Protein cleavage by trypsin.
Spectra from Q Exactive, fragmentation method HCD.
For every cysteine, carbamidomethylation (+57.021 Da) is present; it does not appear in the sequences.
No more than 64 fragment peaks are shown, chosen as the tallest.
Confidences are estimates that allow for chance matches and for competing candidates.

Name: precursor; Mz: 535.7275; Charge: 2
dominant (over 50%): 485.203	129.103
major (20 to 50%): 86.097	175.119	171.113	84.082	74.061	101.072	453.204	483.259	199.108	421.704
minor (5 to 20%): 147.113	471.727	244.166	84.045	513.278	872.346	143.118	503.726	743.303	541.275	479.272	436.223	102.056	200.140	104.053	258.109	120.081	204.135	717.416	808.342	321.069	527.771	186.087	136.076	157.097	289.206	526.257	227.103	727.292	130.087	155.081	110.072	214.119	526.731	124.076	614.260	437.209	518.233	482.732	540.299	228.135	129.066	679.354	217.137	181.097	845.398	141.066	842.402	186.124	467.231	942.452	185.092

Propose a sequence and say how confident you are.
TPEEM[+15.9949]YER
Probability: 99%

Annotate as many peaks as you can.
74.06	a(1)
84.05	immonium E-H2O
102.06	immonium E
104.05	immonium M
136.08	immonium Y
171.11	a(2)
175.12	y(1)
181.10	b(2)-H2O
199.11	b(2)
453.20	y(7)-CH4SO 2+
485.20	y(7) 2+
503.73	precursor-CH4SO 2+
614.26	y(4)
743.30	y(5)
808.34	y(6)-CH4SO
872.35	y(6)

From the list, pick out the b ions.
b2.

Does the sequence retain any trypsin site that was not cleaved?
None were missed.

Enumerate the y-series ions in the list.
y1, y4, y5, y6 and y7.